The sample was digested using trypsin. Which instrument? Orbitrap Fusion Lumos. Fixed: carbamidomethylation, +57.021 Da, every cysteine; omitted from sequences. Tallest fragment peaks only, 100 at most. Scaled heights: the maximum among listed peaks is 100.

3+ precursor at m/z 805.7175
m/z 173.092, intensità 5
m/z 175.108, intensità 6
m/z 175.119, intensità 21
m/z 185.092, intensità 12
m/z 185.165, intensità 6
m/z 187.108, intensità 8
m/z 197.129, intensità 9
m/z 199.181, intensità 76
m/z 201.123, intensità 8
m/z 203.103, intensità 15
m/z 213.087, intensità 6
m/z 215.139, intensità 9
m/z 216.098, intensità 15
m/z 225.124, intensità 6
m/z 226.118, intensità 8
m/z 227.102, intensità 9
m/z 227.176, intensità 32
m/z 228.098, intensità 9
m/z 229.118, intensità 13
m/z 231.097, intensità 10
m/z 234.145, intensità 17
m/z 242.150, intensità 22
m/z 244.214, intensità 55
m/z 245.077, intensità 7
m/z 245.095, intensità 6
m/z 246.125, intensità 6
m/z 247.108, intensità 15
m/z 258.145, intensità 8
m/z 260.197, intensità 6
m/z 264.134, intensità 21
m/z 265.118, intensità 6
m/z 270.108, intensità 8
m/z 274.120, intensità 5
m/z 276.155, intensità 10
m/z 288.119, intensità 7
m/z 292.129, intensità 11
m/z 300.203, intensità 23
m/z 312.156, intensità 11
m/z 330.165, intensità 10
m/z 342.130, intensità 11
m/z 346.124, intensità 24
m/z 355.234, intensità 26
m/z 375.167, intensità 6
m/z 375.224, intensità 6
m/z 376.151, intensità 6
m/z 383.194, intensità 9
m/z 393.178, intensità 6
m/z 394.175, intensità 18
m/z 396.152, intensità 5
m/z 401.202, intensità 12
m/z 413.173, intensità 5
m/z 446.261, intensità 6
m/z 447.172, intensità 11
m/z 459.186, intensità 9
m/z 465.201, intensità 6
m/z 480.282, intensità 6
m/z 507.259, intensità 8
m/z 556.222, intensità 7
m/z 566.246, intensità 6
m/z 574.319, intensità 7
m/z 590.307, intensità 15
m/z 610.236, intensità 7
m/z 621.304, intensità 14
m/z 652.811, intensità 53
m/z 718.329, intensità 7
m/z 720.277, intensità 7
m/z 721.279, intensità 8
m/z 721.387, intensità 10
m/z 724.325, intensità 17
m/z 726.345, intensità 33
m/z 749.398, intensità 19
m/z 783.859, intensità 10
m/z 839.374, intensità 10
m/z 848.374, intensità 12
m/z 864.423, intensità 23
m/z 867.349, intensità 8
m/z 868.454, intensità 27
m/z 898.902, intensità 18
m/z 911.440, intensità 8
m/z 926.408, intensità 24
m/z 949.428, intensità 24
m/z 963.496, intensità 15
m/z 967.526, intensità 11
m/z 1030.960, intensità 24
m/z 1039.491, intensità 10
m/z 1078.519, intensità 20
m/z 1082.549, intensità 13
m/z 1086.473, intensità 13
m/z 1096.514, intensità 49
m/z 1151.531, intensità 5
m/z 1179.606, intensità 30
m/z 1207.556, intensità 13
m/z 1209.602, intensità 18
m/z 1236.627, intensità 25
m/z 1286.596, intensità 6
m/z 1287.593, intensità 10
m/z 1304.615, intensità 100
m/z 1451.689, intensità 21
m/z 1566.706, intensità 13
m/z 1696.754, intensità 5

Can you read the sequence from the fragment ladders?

At charge 3+, a precursor m/z of 805.7175 gives a neutral mass of 2414.131 Da.

Series: y; read from: C-terminus; start: water plus a proton (19.018):
y2 234.145: +215.127 = a gap that may be K + S (this step gives no order)
y3 394.175: +160.030 = C(+57.02)
y4 507.259: +113.084 = L/I
y5 621.304: +114.045 = N
y6 749.398: +128.094 = K
y7 864.423: +115.025 = D
y8 963.496: +99.073 = V
y9 1078.519: +115.023 = D
y10 1207.556: +129.037 = E
y11 1304.615: +97.059 = P
y12 1451.689: +147.074 = F
y13 1566.706: +115.017 = D
From the final y ion to the whole peptide (MH+): 848.43 = a gap that this step does not resolve

In the b series, reading runs from the N-terminus and begins at a proton (1.007):
b2 227.176: +226.169 = possibly L/I + L/I
b3 355.234: +128.058 = Q

b 355.234 plus y 1566.706 differs from the neutral mass plus two protons by 494.21 = a gap that this step does not resolve

So far the sequence reads <226.169>Q<494.21>DFPEDVDKNLC<215.127>, with masses in place of the unread parts. L is written for L/I.

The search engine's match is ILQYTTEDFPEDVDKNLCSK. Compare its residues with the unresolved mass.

The gap of 226.169 is IL, calculated 226.168.
The gap of 494.21 is YTTE, calculated 494.201.
The gap of 215.127 is SK, calculated 215.127.
Whole peptide: calculated 2414.131 Da, measured 2414.131.

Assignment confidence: high, 99%
Annotation:
175.11,internal TT-28
185.09,internal TT-18
199.18,a2
203.10,internal TT
213.09,internal TE-18
227.10,internal PE
227.18,b2
231.10,internal TE
234.15,y2
242.15,internal LQ
245.08,internal ED
246.13,internal LC-28
247.11,internal YT-18
264.13,internal QY-28
265.12,internal YT
274.12,internal LC
292.13,internal QY
342.13,internal PED
346.12,internal TED
355.23,b3
375.17,internal QYT-18
393.18,internal QYT
394.18,y3
447.17,internal TTED
507.26,y4
556.22,internal PEDVD
621.30,y5
652.81,y11^2
726.35,y12^2
749.40,y6
783.86,y13^2
839.37,y14-18^2
848.37,y14^2
864.42,y7
898.90,y15^2
949.43,y16^2
963.50,y8
1030.96,y17^2
1078.52,y9
1086.47,y18-17^2
1151.53,y19^2
1207.56,y10
1286.60,y11-18
1287.59,y11-17
1304.62,y11
1451.69,y12
1566.71,y13